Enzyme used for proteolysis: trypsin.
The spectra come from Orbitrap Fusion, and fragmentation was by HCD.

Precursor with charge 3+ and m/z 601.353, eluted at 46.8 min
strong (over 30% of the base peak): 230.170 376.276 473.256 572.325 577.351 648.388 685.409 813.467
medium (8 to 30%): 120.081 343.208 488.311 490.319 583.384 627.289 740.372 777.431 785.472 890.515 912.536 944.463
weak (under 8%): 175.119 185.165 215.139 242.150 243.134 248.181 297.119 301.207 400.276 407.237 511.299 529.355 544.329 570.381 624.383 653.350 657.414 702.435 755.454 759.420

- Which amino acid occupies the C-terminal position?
  Lysine (K).

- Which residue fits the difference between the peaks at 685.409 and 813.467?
  The difference is 128.058, which corresponds to glutamine (Q), residue mass 128.059.

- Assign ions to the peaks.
  y1 at 376.276, y2 at 490.319, y3 at 577.351, y4 at 648.388, y5 at 777.431, y6 at 890.515, b1 at 301.207, b3 at 473.256, b4 at 572.325, b5 at 685.409, b6 at 813.467, b7 at 912.536, y5-H2O at 759.420, a4 at 544.329, a5 at 657.414, a6 at 785.472, int LE-CO at 215.139, int IQ at 242.150, int LE at 243.134, whole tag at 230.170

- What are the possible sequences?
  [TMT6plex]-AGDVIQVLEASNK[TMT6plex] (prob. 99%)